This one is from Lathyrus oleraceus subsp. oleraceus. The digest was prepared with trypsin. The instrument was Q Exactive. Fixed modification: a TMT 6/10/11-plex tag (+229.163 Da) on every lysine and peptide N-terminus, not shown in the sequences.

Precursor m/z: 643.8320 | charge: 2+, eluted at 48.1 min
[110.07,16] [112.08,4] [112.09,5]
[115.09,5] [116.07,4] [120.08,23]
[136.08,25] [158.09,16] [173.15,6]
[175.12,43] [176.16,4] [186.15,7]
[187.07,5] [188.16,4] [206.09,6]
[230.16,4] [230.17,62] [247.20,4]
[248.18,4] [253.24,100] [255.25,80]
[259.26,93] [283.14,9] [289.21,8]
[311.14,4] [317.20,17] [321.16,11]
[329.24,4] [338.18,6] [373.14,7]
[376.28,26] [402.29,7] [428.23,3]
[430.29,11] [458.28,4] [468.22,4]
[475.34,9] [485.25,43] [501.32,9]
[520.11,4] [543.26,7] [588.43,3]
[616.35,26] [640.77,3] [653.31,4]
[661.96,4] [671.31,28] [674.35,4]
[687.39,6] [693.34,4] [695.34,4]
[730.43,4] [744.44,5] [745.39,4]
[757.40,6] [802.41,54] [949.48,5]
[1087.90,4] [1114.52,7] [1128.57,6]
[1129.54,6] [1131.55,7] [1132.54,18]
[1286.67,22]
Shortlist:
1. SLADADFYR - 0.99
Mods: only the fixed ones
Molecular formula: C55[13C]4H88N13[15N]O18
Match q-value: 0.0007
Source protein: Band 7 domain-containing protein (KIW84_073447, A0A9D4VQ17)
Position in protein: 295-303
Species: Pisum sativum
Observed mass: 1285.649 Da
Residues the ladder does not order: none
Explained peaks:
[110.07,16](unassigned) [112.08,4](unassigned) [112.09,5](imm R-NH3)
[115.09,5](unassigned) [116.07,4](unassigned) [120.08,23](imm F)
[136.08,25](imm Y) [158.09,16](y1-NH3) [173.15,6](unassigned)
[175.12,43](y1) [176.16,4](unassigned) [186.15,7](unassigned)
[187.07,5](unassigned) [188.16,4](unassigned) [206.09,6](unassigned)
[230.16,4](unassigned) [230.17,62](tag ion) [247.20,4](unassigned)
[248.18,4](unassigned) [253.24,100](unassigned) [255.25,80](unassigned)
[259.26,93](unassigned) [283.14,9](unassigned) [289.21,8](a1)
[311.14,4](unassigned) [317.20,17](b1) [321.16,11](y2-NH3)
[329.24,4](unassigned) [338.18,6](y2) [373.14,7](int ADAD)
[376.28,26](unassigned) [402.29,7](a2) [428.23,3](unassigned)
[430.29,11](b2) [458.28,4](unassigned) [468.22,4](y3-NH3)
[475.34,9](unassigned) [485.25,43](y3) [501.32,9](b3)
[520.11,4](unassigned) [543.26,7](unassigned) [588.43,3](unassigned)
[616.35,26](b4) [640.77,3](unassigned) [653.31,4](y5-H2O)
[661.96,4](unassigned) [671.31,28](y5) [674.35,4](unassigned)
[687.39,6](b5) [693.34,4](unassigned) [695.34,4](unassigned)
[730.43,4](unassigned) [744.44,5](unassigned) [745.39,4](unassigned)
[757.40,6](unassigned) [802.41,54](b6) [949.48,5](b7)
[1087.90,4](unassigned) [1114.52,7](unassigned) [1128.57,6](unassigned)
[1129.54,6](unassigned) [1131.55,7](unassigned) [1132.54,18](unassigned)
[1286.67,22](unassigned)